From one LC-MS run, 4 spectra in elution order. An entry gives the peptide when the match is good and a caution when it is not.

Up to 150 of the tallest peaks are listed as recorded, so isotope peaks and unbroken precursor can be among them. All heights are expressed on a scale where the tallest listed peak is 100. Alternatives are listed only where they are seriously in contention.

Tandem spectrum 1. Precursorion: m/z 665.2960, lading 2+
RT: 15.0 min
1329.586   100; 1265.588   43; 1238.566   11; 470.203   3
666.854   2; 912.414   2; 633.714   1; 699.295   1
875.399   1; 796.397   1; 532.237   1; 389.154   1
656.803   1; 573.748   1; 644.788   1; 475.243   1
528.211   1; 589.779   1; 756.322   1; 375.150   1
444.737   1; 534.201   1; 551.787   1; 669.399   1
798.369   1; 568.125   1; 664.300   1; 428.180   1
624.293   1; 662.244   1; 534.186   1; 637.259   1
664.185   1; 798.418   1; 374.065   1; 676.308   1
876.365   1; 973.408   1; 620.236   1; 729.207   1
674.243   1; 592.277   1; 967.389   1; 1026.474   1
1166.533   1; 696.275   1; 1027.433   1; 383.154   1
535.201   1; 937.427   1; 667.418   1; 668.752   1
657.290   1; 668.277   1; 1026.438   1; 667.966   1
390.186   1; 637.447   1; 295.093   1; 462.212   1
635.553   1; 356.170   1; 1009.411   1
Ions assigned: y(7) 796.40; y(9) +DD 1026.44; b(4) 534.20; b(5) +Q 662.24; b(8) +TGF 967.39; y(7)-NH3 2+ 390.19; y(9)-NH3 1009.41; b(4)-CH4SO 470.20; b(7)-CH4SO 756.32; prec 1329.59; b(4) M+1 535.20
Match: M(ox)RDDQTGFSTR - 60%

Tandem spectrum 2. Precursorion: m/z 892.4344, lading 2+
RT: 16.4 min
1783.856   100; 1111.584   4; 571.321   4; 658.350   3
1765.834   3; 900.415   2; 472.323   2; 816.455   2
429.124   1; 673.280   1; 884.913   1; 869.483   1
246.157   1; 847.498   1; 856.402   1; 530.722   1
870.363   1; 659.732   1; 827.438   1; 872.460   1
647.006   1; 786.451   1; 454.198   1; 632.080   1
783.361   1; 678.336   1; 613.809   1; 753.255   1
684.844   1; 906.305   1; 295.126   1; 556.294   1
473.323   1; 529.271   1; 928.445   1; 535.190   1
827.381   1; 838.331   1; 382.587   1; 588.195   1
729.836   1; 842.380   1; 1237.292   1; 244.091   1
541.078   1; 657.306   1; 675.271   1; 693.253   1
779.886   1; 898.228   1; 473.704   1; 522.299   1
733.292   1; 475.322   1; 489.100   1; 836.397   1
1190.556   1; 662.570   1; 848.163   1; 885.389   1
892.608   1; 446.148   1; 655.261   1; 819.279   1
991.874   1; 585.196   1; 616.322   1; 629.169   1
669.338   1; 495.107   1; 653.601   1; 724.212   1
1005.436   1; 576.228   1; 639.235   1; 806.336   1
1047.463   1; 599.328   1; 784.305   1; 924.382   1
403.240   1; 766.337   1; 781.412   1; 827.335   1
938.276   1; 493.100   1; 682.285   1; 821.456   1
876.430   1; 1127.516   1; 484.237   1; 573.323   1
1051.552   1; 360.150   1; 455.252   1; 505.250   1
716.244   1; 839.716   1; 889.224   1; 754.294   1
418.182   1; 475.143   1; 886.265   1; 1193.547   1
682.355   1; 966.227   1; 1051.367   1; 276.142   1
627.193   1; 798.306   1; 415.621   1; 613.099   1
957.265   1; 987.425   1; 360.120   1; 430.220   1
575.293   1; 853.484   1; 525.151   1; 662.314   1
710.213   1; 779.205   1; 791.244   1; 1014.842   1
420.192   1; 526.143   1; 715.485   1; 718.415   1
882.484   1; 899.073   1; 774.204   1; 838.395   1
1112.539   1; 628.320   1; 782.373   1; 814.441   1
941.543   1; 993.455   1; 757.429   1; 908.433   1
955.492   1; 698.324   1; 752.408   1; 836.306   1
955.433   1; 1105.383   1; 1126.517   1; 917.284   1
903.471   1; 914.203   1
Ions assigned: y(2) +AR 246.16; y(5) +PVE 571.32; y(6) +S 658.35; y(7) +K 786.45; y(10) +PNN 1111.58; y(10) 2+ 556.29; y(11) 2+ +D 613.81; b(6) 673.28; b(10) 1126.52; y(8)-H2O 882.48; y(15)-NH3 2+ 827.38; prec 1783.86
Match: LNSDQDPNNKSPVEAR - 90%
Molecular formula: C72H118N24O29 | Organism: Caulobacter vibrioides

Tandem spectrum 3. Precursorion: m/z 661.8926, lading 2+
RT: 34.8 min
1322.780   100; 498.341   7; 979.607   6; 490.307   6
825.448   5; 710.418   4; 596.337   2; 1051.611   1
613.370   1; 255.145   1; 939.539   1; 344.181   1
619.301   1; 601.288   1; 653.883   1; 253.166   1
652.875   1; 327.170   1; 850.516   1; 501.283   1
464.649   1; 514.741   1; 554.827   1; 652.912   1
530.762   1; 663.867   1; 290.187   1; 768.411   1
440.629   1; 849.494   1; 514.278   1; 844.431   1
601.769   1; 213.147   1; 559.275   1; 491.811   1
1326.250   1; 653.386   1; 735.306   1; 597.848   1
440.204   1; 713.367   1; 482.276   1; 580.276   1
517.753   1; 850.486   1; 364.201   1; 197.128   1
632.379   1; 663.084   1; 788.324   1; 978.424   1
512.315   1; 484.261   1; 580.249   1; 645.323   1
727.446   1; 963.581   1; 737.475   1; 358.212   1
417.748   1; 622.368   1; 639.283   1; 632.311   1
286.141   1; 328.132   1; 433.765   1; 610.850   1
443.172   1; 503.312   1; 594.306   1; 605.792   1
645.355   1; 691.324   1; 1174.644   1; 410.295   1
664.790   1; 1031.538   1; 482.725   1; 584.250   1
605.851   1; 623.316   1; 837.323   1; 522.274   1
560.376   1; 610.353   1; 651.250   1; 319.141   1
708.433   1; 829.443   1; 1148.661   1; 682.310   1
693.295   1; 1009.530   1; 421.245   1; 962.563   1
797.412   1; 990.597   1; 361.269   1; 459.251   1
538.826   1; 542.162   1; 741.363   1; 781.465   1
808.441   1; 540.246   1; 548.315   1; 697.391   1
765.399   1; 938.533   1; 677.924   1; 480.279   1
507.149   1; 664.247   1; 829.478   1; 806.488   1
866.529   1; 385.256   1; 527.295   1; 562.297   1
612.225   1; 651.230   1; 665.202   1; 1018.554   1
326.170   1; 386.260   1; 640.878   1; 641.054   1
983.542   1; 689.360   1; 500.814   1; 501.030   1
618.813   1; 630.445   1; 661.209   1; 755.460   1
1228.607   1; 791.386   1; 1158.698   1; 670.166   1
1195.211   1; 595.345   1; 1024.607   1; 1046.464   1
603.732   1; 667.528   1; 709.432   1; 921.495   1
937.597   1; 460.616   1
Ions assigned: y(3) +LPR 385.26; y(4) +L 498.34; y(7) +RPD 866.53; y(7) 2+ 433.77; y(8) +I 979.61; y(8) 2+ 490.31; y(9) 2+ +E 554.83; b(3) +LTE 344.18; b(5) +IR 613.37; b(6) +P 710.42; b(7) +D 825.45; b(8) +L 938.53; b(9) +L 1051.61; b(10) +P 1148.66; y(2)-NH3 255.15; y(7)-NH3 849.49; b(2)-H2O 197.13; b(3)-H2O 326.17; b(5)-NH3 596.34; prec-NH3 2+ 653.39; prec 1322.78; internal IRPD 482.28
Match: LTEIRPDLLPR - 99%
Molecular formula: C59H103N17O17 | Organism: Caulobacter vibrioides

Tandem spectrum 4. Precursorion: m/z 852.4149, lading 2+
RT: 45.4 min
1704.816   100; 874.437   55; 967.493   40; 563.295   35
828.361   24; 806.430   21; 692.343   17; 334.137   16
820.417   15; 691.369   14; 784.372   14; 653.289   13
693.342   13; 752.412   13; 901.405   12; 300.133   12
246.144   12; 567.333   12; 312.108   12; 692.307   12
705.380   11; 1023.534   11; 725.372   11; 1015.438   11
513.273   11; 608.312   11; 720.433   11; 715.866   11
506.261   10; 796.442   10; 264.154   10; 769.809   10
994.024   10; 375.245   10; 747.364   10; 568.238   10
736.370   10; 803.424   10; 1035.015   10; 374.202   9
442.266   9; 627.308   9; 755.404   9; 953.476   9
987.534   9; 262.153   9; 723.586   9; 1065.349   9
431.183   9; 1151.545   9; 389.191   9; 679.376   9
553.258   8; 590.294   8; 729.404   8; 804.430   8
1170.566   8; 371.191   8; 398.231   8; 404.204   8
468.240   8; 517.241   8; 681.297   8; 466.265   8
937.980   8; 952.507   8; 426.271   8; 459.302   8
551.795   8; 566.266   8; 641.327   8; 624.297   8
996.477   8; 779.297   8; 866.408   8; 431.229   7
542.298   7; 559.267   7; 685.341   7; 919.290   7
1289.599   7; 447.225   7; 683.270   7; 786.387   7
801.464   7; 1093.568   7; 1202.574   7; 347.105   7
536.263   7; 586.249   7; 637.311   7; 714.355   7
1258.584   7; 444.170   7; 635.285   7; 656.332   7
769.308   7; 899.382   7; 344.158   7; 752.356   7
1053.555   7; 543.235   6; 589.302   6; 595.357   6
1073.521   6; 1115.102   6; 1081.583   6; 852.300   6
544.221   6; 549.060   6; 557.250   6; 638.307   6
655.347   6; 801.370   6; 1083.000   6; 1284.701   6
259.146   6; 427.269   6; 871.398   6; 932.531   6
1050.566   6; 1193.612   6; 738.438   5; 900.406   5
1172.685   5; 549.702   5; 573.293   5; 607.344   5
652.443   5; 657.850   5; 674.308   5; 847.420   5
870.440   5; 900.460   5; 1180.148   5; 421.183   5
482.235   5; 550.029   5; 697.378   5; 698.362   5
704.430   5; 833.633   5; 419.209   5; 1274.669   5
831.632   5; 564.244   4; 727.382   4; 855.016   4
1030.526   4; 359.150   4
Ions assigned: y(2) +SR 262.15; y(5) +GML 563.30; y(6) +E 692.34; y(9) +FAI 1023.53; y(10) +M(ox) 1170.57; y(13) 2+ +GLS 714.36; b(3) +FEG 334.14; b(4) +L 447.23; b(6) +SM(ox) 681.30; b(7) +F 828.36; b(8) +A 899.38; a(8) 871.40; prec-CH4SO 2+ 820.42; y(6) M+1 693.34
Match: FEGLSM(ox)FAIEGMLSR - 90%
Molecular formula: C75H118N18O23S2 | Organism: Caulobacter vibrioides

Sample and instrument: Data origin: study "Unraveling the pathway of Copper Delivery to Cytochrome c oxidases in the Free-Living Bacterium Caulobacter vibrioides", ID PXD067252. Organism: Caulobacter vibrioides NA1000. Recorded for this sample: strain: NA1000; material: whole cells. The sample was digested using trypsin. Spectrometer: timsTOF Pro.